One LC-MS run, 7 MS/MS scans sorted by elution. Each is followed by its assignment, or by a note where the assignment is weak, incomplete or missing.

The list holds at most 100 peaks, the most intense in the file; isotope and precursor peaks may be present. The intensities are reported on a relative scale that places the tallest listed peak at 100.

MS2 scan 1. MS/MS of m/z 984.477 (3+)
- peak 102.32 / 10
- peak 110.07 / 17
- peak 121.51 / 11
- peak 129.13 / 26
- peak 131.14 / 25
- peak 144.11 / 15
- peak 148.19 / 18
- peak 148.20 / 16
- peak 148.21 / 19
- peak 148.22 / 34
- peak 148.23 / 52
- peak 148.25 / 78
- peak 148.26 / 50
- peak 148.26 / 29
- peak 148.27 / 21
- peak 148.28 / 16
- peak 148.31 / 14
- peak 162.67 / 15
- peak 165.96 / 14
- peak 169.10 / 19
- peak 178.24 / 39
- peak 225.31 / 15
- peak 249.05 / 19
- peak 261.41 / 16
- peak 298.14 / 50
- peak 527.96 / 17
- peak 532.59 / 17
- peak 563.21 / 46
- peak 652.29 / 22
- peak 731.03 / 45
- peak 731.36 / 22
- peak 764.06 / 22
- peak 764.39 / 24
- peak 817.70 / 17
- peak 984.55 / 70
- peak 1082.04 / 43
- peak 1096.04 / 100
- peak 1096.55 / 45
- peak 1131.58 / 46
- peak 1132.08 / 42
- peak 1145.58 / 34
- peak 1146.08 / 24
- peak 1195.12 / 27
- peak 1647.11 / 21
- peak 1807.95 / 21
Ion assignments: 110.07 (immonium H), 129.13 (tag reporter), 131.14 (tag reporter), 298.14 (int PAE), 563.21 (y5), 652.29 (b5), 1096.04 (b17++), 1096.55 (b17++ isotope), 1145.58 (b18++), 1146.08 (b18++ isotope), 1195.12 (b19++)
Putative peptide: SRFTC[+57.0215]QVTHEGSTVEK[+229.1629]NVVPAEC[+57.0215]S
Reliability: tentative, 60%
Not ruled out: something unlisted - tentative, 40%

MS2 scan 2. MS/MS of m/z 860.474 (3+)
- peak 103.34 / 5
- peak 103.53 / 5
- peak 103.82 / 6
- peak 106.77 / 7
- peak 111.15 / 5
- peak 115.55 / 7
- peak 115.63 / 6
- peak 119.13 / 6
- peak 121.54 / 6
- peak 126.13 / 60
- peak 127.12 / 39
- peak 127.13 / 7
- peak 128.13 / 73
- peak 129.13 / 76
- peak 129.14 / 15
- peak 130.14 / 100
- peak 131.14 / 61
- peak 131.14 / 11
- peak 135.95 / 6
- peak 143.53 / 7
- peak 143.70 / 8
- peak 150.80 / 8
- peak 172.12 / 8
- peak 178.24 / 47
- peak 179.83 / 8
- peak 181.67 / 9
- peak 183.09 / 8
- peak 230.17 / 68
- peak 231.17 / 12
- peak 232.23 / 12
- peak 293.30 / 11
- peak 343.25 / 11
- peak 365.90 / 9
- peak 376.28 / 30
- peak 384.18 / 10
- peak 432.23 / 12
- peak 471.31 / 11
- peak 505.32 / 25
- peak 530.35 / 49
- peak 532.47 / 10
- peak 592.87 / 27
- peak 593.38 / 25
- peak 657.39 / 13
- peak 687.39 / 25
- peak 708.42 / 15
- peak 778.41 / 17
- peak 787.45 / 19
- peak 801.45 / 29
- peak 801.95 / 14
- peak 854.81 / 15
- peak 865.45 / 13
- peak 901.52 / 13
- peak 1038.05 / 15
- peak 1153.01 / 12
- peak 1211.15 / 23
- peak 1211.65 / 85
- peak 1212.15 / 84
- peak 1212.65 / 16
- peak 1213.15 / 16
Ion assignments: 126.13 (tag reporter), 127.12 (tag reporter), 127.13 (tag reporter), 128.13 (tag reporter), 129.13 (tag reporter), 129.14 (tag reporter), 130.14 (tag reporter), 131.14 (tag reporter), 131.14 (tag reporter), 230.17 (whole tag), 231.17 (whole tag isotope), 343.25 (b1), 376.28 (y1), 471.31 (b2), 505.32 (y2), 708.42 (b8++), 778.41 (y5), 801.45 (b10++), 801.95 (b10++ isotope), 854.81 (parent-NH3+++), 865.45 (y6), 901.52 (b12++), 1038.05 (b15++)
Putative peptide: [+229.1629]-LQQ[+0.9840]LK[+229.1629]DETGELSSADEK[+229.1629]
Reliability: doubtful, 20%
Not ruled out: [+229.1629]-LQQLK[+229.1629]DETGELSSADEK[+229.1629] picked at isotope +1 - doubtful, 10%; something unlisted - leaning, 70%
A deamidated peptide is hard to tell from a heavier isotope of the unmodified one.

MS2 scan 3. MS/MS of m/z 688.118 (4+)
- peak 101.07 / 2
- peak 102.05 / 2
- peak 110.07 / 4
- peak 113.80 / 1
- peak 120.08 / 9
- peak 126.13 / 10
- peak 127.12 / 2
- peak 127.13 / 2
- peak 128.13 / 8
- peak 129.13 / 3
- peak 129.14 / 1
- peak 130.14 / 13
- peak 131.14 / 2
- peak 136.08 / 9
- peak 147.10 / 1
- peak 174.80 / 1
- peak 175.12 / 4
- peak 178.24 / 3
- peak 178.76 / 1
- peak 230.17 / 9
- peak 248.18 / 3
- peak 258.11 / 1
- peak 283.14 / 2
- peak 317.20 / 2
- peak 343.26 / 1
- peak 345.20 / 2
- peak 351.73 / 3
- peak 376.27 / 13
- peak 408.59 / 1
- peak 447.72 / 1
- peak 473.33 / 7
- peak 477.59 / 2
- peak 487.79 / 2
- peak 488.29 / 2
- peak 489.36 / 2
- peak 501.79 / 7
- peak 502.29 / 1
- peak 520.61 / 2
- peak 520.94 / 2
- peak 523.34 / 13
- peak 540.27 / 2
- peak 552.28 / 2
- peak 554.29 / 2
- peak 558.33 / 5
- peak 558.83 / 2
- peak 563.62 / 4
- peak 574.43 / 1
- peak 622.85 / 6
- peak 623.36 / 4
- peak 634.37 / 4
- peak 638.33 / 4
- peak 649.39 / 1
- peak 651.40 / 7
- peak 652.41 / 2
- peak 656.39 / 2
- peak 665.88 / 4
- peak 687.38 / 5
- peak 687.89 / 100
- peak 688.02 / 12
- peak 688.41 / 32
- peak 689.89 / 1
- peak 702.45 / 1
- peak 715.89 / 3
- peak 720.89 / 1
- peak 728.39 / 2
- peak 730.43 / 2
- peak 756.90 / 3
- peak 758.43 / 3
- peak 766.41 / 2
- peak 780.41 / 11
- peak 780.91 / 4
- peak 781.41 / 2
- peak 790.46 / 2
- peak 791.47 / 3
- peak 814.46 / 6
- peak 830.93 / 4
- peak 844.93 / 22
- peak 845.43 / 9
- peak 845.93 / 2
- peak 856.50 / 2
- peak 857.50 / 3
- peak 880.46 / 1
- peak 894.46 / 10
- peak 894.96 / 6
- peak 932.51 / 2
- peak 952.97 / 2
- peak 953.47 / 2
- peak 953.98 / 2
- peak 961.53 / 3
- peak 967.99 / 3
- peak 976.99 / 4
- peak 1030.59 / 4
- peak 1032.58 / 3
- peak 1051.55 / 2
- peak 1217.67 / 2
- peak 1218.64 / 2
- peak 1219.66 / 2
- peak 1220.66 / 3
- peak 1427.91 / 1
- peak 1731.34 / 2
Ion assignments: 101.07 (immonium Q), 102.05 (immonium E), 110.07 (immonium H), 120.08 (immonium F), 126.13 (tag reporter), 127.12 (tag reporter), 127.13 (tag reporter), 128.13 (tag reporter), 129.13 (tag reporter), 129.14 (tag reporter), 130.14 (tag reporter), 131.14 (tag reporter), 136.08 (immonium Y), 230.17 (whole tag), 351.73 (b2++), 376.27 (y1), 477.59 (b8+++), 501.79 (b4++), 502.29 (b4++ isotope), 520.61 (b9+++), 520.94 (b9+++ isotope), 523.34 (y2), 558.33 (b5++), 558.83 (b5++ isotope), 563.62 (b10+++), 622.85 (b6++), 623.36 (b6++ isotope), 634.37 (y3-NH3), 651.40 (y3), 702.45 (b2), 715.89 (b8++), 780.41 (b9++), 780.91 (b9++ isotope), 781.41 (b9++ 2nd isotope), 814.46 (y4), 844.93 (b10++), 845.43 (b10++ isotope), 845.93 (b10++ 2nd isotope), 894.46 (b11++), 894.96 (b11++ isotope), 961.53 (y5), 967.99 (b12++)
Putative peptide: [+229.1629]-K[+229.1629]DYHIEEGEEVFYQFK[+229.1629] picked at isotope +1
Reliability: confident, 99%
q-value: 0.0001

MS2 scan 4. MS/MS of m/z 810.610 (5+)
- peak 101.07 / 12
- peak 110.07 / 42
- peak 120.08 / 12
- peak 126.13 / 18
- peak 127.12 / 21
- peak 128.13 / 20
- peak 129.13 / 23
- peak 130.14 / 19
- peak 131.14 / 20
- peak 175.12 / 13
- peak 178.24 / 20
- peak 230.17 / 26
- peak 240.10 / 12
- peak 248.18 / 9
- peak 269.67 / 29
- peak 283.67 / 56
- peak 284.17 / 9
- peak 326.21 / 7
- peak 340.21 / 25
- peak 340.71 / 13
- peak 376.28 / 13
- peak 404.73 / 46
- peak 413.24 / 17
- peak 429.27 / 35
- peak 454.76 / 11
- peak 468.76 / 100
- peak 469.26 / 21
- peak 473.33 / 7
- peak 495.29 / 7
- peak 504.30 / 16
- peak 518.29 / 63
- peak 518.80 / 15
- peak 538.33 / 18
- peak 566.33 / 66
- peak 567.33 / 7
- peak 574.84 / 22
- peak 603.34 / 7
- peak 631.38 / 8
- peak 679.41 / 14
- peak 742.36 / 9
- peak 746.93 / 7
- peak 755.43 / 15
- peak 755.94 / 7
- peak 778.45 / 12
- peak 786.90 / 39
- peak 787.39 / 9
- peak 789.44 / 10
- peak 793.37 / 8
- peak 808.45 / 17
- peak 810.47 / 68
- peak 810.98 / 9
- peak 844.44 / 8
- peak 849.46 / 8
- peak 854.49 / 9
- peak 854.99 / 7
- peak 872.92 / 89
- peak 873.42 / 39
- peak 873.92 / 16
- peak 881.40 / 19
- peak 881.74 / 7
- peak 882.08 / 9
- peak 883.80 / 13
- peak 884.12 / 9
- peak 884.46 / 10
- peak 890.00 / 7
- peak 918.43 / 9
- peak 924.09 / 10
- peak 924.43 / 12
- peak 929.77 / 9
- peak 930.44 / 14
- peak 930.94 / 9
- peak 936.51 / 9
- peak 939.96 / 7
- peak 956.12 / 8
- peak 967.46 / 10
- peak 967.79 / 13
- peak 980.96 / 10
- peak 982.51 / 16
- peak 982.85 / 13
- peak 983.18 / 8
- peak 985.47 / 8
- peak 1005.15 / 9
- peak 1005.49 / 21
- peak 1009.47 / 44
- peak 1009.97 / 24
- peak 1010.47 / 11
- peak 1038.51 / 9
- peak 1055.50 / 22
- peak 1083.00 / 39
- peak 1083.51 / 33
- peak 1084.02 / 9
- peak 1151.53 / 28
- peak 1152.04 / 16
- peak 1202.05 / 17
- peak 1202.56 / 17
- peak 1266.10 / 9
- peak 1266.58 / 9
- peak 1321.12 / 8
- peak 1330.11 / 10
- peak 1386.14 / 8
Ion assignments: 101.07 (immonium Q), 110.07 (immonium H), 120.08 (immonium F), 126.13 (tag reporter), 127.12 (tag reporter), 128.13 (tag reporter), 129.13 (tag reporter), 130.14 (tag reporter), 131.14 (tag reporter), 175.12 (y1), 230.17 (whole tag), 283.67 (b3++), 284.17 (b3++ isotope), 340.21 (b4++), 340.71 (b4++ isotope), 404.73 (b5++), 429.27 (b2), 468.76 (b6++), 469.26 (b6++ isotope), 518.29 (b7++), 518.80 (b7++ isotope), 538.33 (a3), 566.33 (b3), 567.33 (b3 isotope), 574.84 (b8++), 631.38 (b9++), 679.41 (b4), 742.36 (y5), 786.90 (y10++), 787.39 (y10++ isotope), 808.45 (b5), 872.92 (y12++), 873.42 (y12++ isotope), 873.92 (y12++ 2nd isotope), 929.77 (y21+++), 930.44 (y13++), 930.94 (y13++ isotope), 936.51 (b6), 967.46 (y22+++), 967.79 (y22+++ isotope), 980.96 (y14++), 1005.15 (y23+++), 1005.49 (y23+++ isotope), 1009.47 (y15++), 1009.97 (y15++ isotope), 1010.47 (y15++ 2nd isotope), 1055.50 (y8), 1083.00 (y16++), 1083.51 (y16++ isotope), 1151.53 (y17++), 1152.04 (y17++ isotope), 1202.05 (y18++), 1321.12 (y20-H2O++), 1330.11 (y20++)
Putative peptide: [+229.1629]-AQHLEQVLLQQQTHFGTN[+0.9840]GDK[+229.1629]C[+57.0215]PSEFC[+57.0215]LFR picked at isotope +1
Reliability: fairly confident, 90%

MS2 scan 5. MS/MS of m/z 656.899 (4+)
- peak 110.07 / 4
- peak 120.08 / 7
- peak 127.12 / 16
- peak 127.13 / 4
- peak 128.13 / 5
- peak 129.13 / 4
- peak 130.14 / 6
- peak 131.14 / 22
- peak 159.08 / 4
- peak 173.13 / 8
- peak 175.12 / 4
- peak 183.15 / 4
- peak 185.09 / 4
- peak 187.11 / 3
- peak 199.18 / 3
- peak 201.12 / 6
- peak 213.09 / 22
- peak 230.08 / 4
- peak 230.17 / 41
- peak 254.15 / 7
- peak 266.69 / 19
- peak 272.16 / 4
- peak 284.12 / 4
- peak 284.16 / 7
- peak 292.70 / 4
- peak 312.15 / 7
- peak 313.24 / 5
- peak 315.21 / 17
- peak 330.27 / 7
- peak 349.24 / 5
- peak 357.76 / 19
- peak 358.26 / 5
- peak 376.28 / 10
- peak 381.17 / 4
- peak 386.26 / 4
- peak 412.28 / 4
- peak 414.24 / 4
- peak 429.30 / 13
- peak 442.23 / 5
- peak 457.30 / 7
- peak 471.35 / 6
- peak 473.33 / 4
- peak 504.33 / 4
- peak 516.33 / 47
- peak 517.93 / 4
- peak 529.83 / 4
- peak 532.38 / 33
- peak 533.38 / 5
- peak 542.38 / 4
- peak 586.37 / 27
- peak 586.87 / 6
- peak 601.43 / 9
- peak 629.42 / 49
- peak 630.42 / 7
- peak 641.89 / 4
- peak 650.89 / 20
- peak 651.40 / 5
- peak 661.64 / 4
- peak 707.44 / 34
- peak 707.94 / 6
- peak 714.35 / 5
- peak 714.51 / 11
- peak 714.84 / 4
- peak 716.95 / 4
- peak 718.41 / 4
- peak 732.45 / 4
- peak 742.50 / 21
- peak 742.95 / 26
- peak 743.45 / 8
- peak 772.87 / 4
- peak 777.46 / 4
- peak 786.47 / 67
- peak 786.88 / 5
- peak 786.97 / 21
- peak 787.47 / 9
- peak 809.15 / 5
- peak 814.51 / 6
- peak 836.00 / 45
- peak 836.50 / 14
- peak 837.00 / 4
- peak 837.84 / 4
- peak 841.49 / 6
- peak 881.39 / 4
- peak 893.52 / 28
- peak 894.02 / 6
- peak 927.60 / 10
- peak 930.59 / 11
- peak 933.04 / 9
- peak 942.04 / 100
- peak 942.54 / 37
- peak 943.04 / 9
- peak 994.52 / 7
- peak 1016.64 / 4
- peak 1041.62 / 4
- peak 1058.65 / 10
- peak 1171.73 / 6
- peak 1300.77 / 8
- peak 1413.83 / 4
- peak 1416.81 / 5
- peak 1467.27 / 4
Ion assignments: 127.12 (tag reporter), 127.13 (tag reporter), 128.13 (tag reporter), 129.13 (tag reporter), 130.14 (tag reporter), 131.14 (tag reporter), 159.08 (int SA), 173.13 (a2), 175.12 (y1), 185.09 (int PD-CO), 187.11 (int VS), 201.12 (b2), 213.09 (int PD), 230.17 (whole tag), 254.15 (b3-H2O), 266.69 (y2++), 272.16 (b3), 312.15 (int PDV), 315.21 (b4++), 429.30 (int AK[+229.1629]), 471.35 (int K[+229.1629]L), 516.33 (int SAK[+229.1629]), 529.83 (y7++), 532.38 (y2), 533.38 (y2 isotope), 542.38 (int AK[+229.1629]L), 586.37 (y8++), 586.87 (y8++ isotope), 601.43 (a4), 629.42 (b4), 630.42 (b4 isotope), 641.89 (y9-H2O++), 650.89 (y9++), 651.40 (y9++ isotope), 707.44 (y10++), 707.94 (y10++ isotope), 714.51 (a5), 742.50 (b5), 742.95 (y11++), 743.45 (y11++ isotope), 777.46 (y12-H2O++), 786.47 (y12++), 786.97 (y12++ isotope), 787.47 (y12++ 2nd isotope), 836.00 (y13++), 836.50 (y13++ isotope), 837.00 (y13++ 2nd isotope), 837.84 (y19+++), 893.52 (y14++), 894.02 (y14++ isotope), 930.59 (y6), 942.04 (y15++), 942.54 (y15++ isotope), 943.04 (y15++ 2nd isotope), 1041.62 (y7-NH3), 1058.65 (y7), 1171.73 (y8), 1300.77 (y9)
Putative peptide: LSAK[+229.1629]LPDVSALELQGLIDK[+229.1629]R
Reliability: confident, 99%
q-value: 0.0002

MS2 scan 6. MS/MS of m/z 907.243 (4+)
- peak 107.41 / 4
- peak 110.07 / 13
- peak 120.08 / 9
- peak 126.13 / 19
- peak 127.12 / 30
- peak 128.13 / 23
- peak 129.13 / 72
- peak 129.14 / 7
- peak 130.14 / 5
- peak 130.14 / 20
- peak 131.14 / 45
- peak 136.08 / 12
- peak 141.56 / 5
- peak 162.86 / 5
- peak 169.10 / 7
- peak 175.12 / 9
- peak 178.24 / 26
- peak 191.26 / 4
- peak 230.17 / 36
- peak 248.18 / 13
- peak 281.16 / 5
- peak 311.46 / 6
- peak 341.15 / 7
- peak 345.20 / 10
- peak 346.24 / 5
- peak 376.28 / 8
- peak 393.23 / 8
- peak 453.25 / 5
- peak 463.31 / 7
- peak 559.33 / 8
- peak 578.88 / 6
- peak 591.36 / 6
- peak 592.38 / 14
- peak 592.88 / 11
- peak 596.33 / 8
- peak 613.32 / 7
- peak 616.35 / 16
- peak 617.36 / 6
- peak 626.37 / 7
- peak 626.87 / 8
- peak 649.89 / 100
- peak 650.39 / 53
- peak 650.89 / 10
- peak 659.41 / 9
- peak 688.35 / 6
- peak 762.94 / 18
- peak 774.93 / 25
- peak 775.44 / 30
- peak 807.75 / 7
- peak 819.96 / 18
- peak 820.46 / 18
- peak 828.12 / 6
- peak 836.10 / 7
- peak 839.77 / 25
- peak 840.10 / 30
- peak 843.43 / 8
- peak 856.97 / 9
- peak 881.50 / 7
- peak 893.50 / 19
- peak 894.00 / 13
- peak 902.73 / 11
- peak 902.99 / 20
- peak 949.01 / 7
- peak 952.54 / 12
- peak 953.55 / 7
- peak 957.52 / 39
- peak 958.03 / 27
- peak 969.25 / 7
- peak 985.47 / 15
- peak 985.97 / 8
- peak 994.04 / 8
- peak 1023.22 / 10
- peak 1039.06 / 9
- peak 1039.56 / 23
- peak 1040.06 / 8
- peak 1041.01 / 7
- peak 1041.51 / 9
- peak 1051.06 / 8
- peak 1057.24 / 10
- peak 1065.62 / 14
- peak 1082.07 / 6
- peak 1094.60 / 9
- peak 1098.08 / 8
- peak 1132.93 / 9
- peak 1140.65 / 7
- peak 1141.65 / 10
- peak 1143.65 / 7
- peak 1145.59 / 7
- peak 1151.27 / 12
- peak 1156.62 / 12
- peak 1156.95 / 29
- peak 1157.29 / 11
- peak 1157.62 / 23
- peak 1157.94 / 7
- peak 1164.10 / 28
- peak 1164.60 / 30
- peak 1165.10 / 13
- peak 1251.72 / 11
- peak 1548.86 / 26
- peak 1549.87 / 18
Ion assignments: 120.08 (immonium F), 126.13 (tag reporter), 127.12 (tag reporter), 128.13 (tag reporter), 129.13 (tag reporter), 129.14 (tag reporter), 130.14 (tag reporter), 130.14 (tag reporter), 131.14 (tag reporter), 136.08 (immonium Y), 169.10 (int PA), 175.12 (y1), 230.17 (whole tag), 341.15 (int PEN), 345.20 (b1), 559.33 (b3), 592.38 (b7++), 592.88 (b7++ isotope), 616.35 (b4), 617.36 (b4 isotope), 626.37 (y9++), 626.87 (y9++ isotope), 649.89 (b8++), 650.39 (b8++ isotope), 650.89 (b8++ 2nd isotope), 762.94 (b10++), 774.93 (y12++), 775.44 (y12++ isotope), 819.96 (b11++), 820.46 (b11++ isotope), 881.50 (y5), 893.50 (b12++), 894.00 (b12++ isotope), 902.73 (parent-NH3++++), 902.99 (parent-NH3++++ isotope), 949.01 (b13-NH3++), 952.54 (y6), 953.55 (y6 isotope), 957.52 (b13++), 958.03 (b13++ isotope), 994.04 (y15++), 1039.06 (b14++), 1039.56 (b14++ isotope), 1040.06 (b14++ 2nd isotope), 1051.06 (y16++), 1065.62 (y7), 1164.10 (y18++), 1164.60 (y18++ isotope), 1165.10 (y18++ 2nd isotope), 1251.72 (y9), 1548.86 (y12), 1549.87 (y12 isotope)
Putative peptide: [+229.1629]-DITGPLK[+229.1629]DPENFQYPAESVLAYK[+229.1629]EGR picked at isotope +1
Reliability: confident, 99%
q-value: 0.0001

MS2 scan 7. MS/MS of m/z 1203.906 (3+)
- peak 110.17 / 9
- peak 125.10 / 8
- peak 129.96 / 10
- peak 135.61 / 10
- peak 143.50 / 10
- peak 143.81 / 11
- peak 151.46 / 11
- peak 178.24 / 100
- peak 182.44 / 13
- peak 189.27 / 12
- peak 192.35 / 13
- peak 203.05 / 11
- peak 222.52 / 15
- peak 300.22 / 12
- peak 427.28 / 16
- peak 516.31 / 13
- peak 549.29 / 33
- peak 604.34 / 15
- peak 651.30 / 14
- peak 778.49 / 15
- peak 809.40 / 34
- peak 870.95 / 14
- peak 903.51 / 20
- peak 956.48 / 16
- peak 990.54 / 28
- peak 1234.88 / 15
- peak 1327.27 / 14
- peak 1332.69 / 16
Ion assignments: 549.29 (b3), 604.34 (y5), 809.40 (b5), 903.51 (y7), 956.48 (b6), 990.54 (y8), 1332.69 (y11)
Putative peptide: [+229.1629]-TSMPYFQM[+15.9949]SPIDSSIC[+57.0215]WNDLSWLQSITR picked at isotope +1
Reliability: fairly confident, 85%
Not ruled out: something unlisted - doubtful, 15%
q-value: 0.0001

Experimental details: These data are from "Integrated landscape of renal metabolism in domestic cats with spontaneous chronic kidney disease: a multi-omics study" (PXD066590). Sample source (organism): Felis catus. Experimental condition: material: kidney medulla. Proteolysis: trypsin. The measurements were made on Orbitrap Fusion Lumos.